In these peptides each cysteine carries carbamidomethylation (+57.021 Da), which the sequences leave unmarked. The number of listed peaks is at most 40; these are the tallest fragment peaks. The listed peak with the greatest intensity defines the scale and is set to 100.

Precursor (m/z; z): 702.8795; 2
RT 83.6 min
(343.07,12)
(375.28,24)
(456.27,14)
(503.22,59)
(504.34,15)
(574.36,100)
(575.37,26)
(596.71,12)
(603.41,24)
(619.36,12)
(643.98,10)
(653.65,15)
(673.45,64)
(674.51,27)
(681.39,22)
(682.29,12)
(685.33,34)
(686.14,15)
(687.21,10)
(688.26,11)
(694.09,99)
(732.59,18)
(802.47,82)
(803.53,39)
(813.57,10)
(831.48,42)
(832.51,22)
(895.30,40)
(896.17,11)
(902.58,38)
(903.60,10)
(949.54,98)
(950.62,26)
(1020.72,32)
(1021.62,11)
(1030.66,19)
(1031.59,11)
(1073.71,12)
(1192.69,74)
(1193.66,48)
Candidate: VIGDAFEVAQTVR
Certainty: 0.99
Alternatives: none in contention
PTMs: none | Molecular formula: C62H101N17O20 | Calculated mass: 1403.7409 Da | Precursor mass error: +2.5 ppm | Bond coverage: 9 of 12 | Residues the ladder does not order: G3-D4, T11-R13
Assigned peaks:
(343.07,12) = unassigned
(375.28,24) = y3
(456.27,14) = b5
(503.22,59) = y4
(504.34,15) = y4 iso1
(574.36,100) = y5
(575.37,26) = y5 iso1
(596.71,12) = unassigned
(603.41,24) = b6
(619.36,12) = unassigned
(643.98,10) = unassigned
(653.65,15) = y12^2+
(673.45,64) = y6
(674.51,27) = y6 iso1
(681.39,22) = unassigned
(682.29,12) = unassigned
(685.33,34) = unassigned
(686.14,15) = unassigned
(687.21,10) = unassigned
(688.26,11) = unassigned
(694.09,99) = precursor-18^2+
(732.59,18) = unassigned
(802.47,82) = y7
(803.53,39) = y7 iso1
(813.57,10) = unassigned
(831.48,42) = b8
(832.51,22) = b8 iso1
(895.30,40) = unassigned
(896.17,11) = unassigned
(902.58,38) = b9
(903.60,10) = b9 iso1
(949.54,98) = y8
(950.62,26) = y8 iso1
(1020.72,32) = y9
(1021.62,11) = y9 iso1
(1030.66,19) = b10
(1031.59,11) = b10 iso1
(1073.71,12) = unassigned
(1192.69,74) = y11
(1193.66,48) = y11 iso1

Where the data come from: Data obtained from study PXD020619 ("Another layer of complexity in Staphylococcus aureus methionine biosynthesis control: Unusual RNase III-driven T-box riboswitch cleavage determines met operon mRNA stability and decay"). The origin of the sample is Staphylococcus aureus subsp. aureus str. Newman. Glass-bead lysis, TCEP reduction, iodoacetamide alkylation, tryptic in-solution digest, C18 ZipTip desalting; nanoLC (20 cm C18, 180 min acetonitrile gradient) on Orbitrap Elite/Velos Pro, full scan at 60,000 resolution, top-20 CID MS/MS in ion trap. Conditions of this sample: strain: Newman; material: cells; medium: chemically defined medium without methionine; treatment: methionine addition after methionine deprivation; dose: 10 mM methionine; time: 60 min after methionine addition; method: Orbitrap Elite, label-free. The enzyme used for digestion was trypsin. Fragmented using CID. Fragment m/z values are accurate only to about 0.5.